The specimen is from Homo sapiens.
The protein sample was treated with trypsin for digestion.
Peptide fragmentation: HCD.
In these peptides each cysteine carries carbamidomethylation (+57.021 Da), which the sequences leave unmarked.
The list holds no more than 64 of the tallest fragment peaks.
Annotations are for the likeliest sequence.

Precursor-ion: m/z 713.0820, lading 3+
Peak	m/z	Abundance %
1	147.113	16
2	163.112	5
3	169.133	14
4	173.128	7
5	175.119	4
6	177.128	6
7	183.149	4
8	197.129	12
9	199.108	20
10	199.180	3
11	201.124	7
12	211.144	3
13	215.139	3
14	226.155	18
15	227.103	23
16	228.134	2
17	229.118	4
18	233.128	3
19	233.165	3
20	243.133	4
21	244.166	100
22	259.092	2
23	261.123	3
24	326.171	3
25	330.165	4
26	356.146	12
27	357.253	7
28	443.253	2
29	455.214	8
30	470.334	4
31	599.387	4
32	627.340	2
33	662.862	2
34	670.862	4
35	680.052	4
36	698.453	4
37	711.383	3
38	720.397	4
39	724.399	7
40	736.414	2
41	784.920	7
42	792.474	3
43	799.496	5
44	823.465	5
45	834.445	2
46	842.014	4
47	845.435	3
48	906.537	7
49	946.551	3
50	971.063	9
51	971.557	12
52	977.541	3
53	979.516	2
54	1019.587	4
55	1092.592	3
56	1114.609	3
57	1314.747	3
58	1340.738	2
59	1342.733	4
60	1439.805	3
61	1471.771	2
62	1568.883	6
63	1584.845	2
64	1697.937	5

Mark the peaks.
147.113 y1
244.166 y2
357.253 y3
470.334 y4
599.387 y5
698.453 y6
799.496 y7
946.551 y8
1314.747 y12
792.474 y14++
842.014 y15++
906.537 y16++
971.063 y17++
1019.587 y18++
197.129 b2
326.171 b3
455.214 b4
823.465 b7
977.541 b9
1439.805 b13
720.397 b13++
834.445 b15++
226.155 y2-H2O
711.383 b13-H2O++
169.133 a2
173.128 int(TV-CO)
183.149 int(LP-CO)
199.108 int(PE-CO)
201.124 int(TV)
211.144 int(LP)
215.139 int(TL)
227.103 int(PE)
229.118 int(EV)
243.133 int(EL)
259.092 int(EE)
330.165 int(TVE)
356.146 int(PEE)
443.253 int(TVEL)
724.399 int(PEEVLR)
971.557 y17++ M+1

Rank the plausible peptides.
VPEEVLRPGTLFTVELLPK
Chance of being right: 0.99
Lower-ranked matches: none in contention

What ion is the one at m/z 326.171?
The m/z 326.171 peak is b3, meaning the first 3 residues (VPE), charge 1+.

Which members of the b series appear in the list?
b2, b3, b4, b7, b9, b13 and b15.

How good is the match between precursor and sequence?
We calculate m/z 713.0804, so the error is +2.2 ppm.